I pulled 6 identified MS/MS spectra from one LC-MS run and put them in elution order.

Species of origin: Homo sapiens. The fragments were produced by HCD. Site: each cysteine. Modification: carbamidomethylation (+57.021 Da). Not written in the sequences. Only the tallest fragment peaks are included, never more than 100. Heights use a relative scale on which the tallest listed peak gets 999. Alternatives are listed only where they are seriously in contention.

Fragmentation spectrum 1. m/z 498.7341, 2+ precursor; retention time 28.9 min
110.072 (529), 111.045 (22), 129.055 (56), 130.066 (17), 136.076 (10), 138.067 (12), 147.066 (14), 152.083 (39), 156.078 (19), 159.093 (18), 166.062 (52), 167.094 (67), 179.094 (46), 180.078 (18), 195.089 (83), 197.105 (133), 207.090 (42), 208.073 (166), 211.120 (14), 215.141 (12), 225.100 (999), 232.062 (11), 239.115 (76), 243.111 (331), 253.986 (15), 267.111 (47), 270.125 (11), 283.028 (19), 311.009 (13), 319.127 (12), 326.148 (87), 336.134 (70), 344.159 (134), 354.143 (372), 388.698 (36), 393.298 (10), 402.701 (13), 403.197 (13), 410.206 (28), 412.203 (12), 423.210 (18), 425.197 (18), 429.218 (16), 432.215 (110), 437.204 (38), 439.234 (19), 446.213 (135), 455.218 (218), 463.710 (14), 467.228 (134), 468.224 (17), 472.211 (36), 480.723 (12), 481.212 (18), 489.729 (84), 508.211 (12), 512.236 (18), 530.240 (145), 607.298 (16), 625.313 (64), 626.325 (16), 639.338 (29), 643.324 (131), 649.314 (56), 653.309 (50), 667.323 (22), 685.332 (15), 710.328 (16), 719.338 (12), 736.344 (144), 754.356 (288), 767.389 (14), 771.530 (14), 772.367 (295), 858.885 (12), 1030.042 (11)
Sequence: SHEIWTHS, almost certain, 99%
Mods: none
Bonds covered: 7 of 7
Residues whose order the peaks leave open: none
What each peak is: 110.072 -> immonium H, 159.093 -> immonium W, 197.105 -> a2, 207.090 -> b2-18, 211.120 -> int TH-28, 225.100 -> b2, 239.115 -> int TH, 243.111 -> y2, 267.111 -> int HE, 326.148 -> a3, 336.134 -> b3-18, 344.159 -> y3, 354.143 -> b3, 425.197 -> int WTH, 429.218 -> int EIW, 437.204 -> b7-18^2, 439.234 -> a4, 446.213 -> b7^2, 455.218 -> y7^2, 467.228 -> b4, 489.729 -> prec-18^2, 530.240 -> y4, 625.313 -> y5-18, 643.324 -> y5, 653.309 -> b5, 736.344 -> b6-18, 754.356 -> b6, 772.367 -> y6

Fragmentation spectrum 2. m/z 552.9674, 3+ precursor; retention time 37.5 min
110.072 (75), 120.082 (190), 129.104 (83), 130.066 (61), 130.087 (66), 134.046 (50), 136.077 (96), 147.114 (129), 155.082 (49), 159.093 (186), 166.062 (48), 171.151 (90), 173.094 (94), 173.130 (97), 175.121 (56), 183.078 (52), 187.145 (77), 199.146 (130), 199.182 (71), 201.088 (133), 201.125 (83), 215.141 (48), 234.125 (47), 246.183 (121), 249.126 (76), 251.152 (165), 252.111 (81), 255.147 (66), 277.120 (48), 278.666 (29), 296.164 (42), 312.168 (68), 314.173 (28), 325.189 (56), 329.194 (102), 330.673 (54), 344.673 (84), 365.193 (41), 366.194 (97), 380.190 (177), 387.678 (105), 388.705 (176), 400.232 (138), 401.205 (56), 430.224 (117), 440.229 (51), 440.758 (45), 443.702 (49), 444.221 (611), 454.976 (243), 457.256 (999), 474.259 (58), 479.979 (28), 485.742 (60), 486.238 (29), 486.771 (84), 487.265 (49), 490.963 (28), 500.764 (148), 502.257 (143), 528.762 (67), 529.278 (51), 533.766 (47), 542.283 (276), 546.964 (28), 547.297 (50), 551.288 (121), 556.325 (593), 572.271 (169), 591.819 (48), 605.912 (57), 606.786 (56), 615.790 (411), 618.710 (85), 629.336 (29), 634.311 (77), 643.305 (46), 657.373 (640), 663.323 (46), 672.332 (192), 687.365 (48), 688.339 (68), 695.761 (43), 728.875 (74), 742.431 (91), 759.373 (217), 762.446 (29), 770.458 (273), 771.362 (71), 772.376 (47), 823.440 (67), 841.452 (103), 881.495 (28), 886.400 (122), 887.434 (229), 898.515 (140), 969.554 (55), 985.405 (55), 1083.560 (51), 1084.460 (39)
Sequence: LHNHWAQLTVGAGPR, almost certain, 99%
Mods: none
Bonds covered: 12 of 14
Residues whose order the peaks leave open: L1-H2, G13-P14
What each peak is: 110.072 -> immonium H, 155.082 -> int GP, 159.093 -> immonium W, 173.130 -> int TV-28, 175.121 -> y1, 187.145 -> int LT-28, 201.125 -> int TV, 215.141 -> int LT, 251.152 -> b2, 252.111 -> int HN, 255.147 -> y2-17, 278.666 -> y6^2, 312.168 -> y3-17, 329.194 -> y3, 344.673 -> b5^2, 365.193 -> b3, 380.190 -> b6^2, 400.232 -> y4, 440.229 -> y5-17, 440.758 -> y9-18^2, 444.221 -> b7^2, 457.256 -> y5, 474.259 -> a4, 500.764 -> b8^2, 502.257 -> b4, 542.283 -> b9-18^2, 546.964 -> prec-18^3, 547.297 -> prec-17^3, 551.288 -> b9^2, 556.325 -> y6, 591.819 -> b10-18^2, 629.336 -> b11^2, 657.373 -> y7, 688.339 -> b5, 759.373 -> b6, 770.458 -> y8, 881.495 -> y9-17, 887.434 -> b7, 898.515 -> y9, 969.554 -> y10, 1083.560 -> b9-18

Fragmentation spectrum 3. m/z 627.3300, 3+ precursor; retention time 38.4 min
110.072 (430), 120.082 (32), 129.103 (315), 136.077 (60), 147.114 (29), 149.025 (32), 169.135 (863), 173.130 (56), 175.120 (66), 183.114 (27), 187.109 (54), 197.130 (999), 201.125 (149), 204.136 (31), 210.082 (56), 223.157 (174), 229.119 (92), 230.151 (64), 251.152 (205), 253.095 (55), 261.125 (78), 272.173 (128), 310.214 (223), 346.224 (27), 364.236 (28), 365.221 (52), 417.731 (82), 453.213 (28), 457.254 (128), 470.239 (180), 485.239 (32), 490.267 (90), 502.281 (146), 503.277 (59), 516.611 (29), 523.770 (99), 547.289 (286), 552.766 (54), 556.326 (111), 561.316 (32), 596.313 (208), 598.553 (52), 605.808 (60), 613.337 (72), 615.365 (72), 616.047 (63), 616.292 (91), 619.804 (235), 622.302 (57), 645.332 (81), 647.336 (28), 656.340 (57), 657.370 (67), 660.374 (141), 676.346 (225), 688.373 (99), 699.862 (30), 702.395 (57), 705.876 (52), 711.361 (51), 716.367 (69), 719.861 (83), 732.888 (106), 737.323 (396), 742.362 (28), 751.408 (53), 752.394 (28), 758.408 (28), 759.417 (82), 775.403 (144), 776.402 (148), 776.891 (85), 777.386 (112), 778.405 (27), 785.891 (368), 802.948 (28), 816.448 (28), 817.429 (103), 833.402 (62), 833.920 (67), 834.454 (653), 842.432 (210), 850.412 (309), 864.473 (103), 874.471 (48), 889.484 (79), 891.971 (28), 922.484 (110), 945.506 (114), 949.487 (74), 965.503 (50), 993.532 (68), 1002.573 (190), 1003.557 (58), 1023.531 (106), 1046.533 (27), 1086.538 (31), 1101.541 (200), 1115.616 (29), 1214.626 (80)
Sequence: PVLPTQSAHDPPAVHLSN, almost certain, 99%
Mods: none
Bonds covered: 9 of 17
Residues whose order the peaks leave open: P4-A8, P11-A13, H15-S17
What each peak is: 110.072 -> immonium H, 169.135 -> a2, 173.130 -> int LS-28, 183.114 -> int LS-18, 197.130 -> b2, 201.125 -> int LS, 223.157 -> int HL-28, 251.152 -> int HL, 253.095 -> int HD, 310.214 -> b3, 365.221 -> int PPAV, 417.731 -> y8^2, 453.213 -> y4-17, 457.254 -> b9-18^2, 470.239 -> y4, 485.239 -> int PTQSA, 502.281 -> int PPAVH, 523.770 -> b10^2, 615.365 -> int PPAVHL, 622.302 -> int PTQSAH, 647.336 -> b13-18^2, 656.340 -> b13^2, 705.876 -> b14^2, 776.891 -> y15-18^2, 777.386 -> y15-18^2 13C, 785.891 -> y15^2, 816.448 -> y8-18, 817.429 -> y8-17, 833.920 -> y16-17^2, 834.454 -> y8, 842.432 -> y16^2, 874.471 -> b17^2, 891.971 -> y17^2, 949.487 -> y9, 1046.533 -> b10, 1086.538 -> y10

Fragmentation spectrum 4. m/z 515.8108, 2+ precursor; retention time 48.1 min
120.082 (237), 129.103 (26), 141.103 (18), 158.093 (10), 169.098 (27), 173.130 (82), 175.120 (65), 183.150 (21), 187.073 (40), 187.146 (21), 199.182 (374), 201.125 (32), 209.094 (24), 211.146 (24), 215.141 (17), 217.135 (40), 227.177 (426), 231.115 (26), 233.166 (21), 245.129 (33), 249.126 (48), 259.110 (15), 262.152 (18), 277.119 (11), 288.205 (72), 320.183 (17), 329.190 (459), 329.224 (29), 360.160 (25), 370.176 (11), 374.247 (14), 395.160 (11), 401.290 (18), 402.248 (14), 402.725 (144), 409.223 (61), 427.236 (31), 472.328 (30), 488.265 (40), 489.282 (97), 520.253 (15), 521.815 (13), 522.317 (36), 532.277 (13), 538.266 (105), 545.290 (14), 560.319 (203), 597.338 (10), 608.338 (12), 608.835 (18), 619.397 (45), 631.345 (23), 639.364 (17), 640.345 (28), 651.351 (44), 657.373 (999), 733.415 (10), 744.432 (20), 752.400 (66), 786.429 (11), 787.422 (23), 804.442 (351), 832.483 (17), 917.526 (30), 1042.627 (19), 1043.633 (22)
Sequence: LLFPASNLR, almost certain, 99%
Mods: none
Bonds covered: 8 of 8
Residues whose order the peaks leave open: none
What each peak is: 120.082 -> immonium F, 141.103 -> int PA-28, 158.093 -> y1-17, 169.098 -> int PA, 175.120 -> y1, 199.182 -> a2, 217.135 -> int FP-28, 227.177 -> b2, 245.129 -> int FP, 288.205 -> y2, 320.183 -> y6-18^2, 329.190 -> y6^2, 370.176 -> int PASN, 374.247 -> b3, 402.248 -> y3, 402.725 -> y7^2, 489.282 -> y4, 560.319 -> y5, 639.364 -> y6-18, 640.345 -> y6-17, 657.373 -> y6, 786.429 -> y7-18, 787.422 -> y7-17, 804.442 -> y7, 917.526 -> y8

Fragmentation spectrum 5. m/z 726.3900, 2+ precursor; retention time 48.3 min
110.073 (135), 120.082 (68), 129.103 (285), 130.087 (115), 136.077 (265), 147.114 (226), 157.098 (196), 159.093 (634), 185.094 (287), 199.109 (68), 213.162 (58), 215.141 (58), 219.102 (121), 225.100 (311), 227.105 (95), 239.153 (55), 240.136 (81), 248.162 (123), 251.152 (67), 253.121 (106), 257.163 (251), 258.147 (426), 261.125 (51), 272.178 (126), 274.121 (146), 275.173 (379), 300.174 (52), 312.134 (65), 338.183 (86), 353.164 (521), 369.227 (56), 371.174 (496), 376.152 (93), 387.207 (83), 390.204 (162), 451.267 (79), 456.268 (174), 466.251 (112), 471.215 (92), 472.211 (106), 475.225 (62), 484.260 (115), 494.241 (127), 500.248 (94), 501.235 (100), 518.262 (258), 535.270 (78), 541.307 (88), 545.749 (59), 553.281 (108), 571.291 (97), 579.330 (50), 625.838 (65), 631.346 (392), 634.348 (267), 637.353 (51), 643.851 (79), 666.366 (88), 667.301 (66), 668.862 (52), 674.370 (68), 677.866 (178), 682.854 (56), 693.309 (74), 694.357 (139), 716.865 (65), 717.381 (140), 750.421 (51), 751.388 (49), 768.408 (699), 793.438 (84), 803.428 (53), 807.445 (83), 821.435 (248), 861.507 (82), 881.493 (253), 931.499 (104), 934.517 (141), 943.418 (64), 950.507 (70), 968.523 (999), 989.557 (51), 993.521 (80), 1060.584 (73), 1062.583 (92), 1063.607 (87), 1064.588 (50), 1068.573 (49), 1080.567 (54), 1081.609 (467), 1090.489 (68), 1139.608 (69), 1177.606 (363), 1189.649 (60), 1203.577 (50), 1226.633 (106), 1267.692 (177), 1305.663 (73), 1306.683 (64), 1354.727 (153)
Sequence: PSWLSLHLQDQK, almost certain, 99%
Mods: none
Bonds covered: 11 of 11
Residues whose order the peaks leave open: none
What each peak is: 110.073 -> immonium H, 129.103 -> y1-18, 130.087 -> y1-17, 147.114 -> y1, 157.098 -> a2, 159.093 -> immonium W, 185.094 -> b2, 251.152 -> int LH, 257.163 -> y2-18, 258.147 -> y2-17, 272.178 -> int WL-28, 274.121 -> int SW, 275.173 -> y2, 300.174 -> int WL, 338.183 -> int SLH, 353.164 -> b3-18, 371.174 -> b3, 387.207 -> int SWL, 390.204 -> y3, 451.267 -> int LSLH, 456.268 -> a4, 466.251 -> b4-18, 484.260 -> b4, 494.241 -> int HLQD, 500.248 -> y4-18, 501.235 -> y4-17, 518.262 -> y4, 541.307 -> y9^2, 553.281 -> b5-18, 571.291 -> b5, 625.838 -> y10-17^2, 631.346 -> y5, 634.348 -> y10^2, 666.366 -> b6-18, 668.862 -> y11-18^2, 677.866 -> y11^2, 717.381 -> prec-18^2, 751.388 -> y6-17, 768.408 -> y6, 793.438 -> a7, 803.428 -> b7-18, 821.435 -> b7, 881.493 -> y7, 934.517 -> b8, 950.507 -> y8-18, 968.523 -> y8, 1062.583 -> b9, 1063.607 -> y9-18, 1064.588 -> y9-17, 1081.609 -> y9, 1177.606 -> b10, 1267.692 -> y10, 1305.663 -> b11, 1354.727 -> y11

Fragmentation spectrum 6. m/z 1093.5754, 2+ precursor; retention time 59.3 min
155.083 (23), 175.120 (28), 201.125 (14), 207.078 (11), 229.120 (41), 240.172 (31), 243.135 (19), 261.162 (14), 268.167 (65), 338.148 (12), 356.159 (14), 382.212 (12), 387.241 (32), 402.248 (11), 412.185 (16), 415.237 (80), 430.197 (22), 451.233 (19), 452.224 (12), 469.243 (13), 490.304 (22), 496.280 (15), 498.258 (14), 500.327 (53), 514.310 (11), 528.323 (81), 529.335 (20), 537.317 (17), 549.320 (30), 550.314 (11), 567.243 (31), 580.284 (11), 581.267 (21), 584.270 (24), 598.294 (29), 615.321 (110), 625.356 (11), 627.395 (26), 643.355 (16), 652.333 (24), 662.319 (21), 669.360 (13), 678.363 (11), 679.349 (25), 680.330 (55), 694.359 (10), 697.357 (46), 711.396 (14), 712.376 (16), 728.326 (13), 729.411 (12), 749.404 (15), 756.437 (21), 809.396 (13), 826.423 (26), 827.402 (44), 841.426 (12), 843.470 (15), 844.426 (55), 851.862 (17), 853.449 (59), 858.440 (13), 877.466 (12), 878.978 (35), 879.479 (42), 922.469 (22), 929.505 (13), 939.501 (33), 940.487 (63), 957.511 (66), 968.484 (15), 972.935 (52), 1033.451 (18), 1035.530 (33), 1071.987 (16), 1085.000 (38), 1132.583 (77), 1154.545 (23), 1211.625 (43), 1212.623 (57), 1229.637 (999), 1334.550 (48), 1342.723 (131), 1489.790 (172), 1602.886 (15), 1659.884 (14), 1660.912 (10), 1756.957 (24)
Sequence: VESNPGIFLPPGTQAEFNLR, almost certain, 99%
Mods: none
Bonds covered: 15 of 19
Residues whose order the peaks leave open: V1-E2, S3-N4, G12-T13, N18-L19
What each peak is: 155.083 -> int PG, 175.120 -> y1, 201.125 -> a2, 229.120 -> b2, 261.162 -> int IF, 268.167 -> int PGI, 356.159 -> int SNPG, 382.212 -> int NPGI, 402.248 -> y3, 412.185 -> b4-18, 415.237 -> int PGIF, 430.197 -> b4, 528.323 -> int PGIFL, 549.320 -> y4, 567.243 -> b6-17, 584.270 -> b6, 615.321 -> y11^2, 669.360 -> a7, 678.363 -> y5, 679.349 -> b7-18, 680.330 -> b7-17, 697.357 -> b7, 749.404 -> y6, 826.423 -> b8-18, 827.402 -> b8-17, 844.426 -> b8, 877.466 -> y7, 878.978 -> y16^2, 879.479 -> y16^2 13C, 939.501 -> b9-18, 940.487 -> b9-17, 957.511 -> b9, 1035.530 -> y9, 1132.583 -> y10, 1211.625 -> y11-18, 1212.623 -> y11-18 13C, 1229.637 -> y11, 1342.723 -> y12, 1489.790 -> y13, 1602.886 -> y14, 1659.884 -> y15, 1756.957 -> y16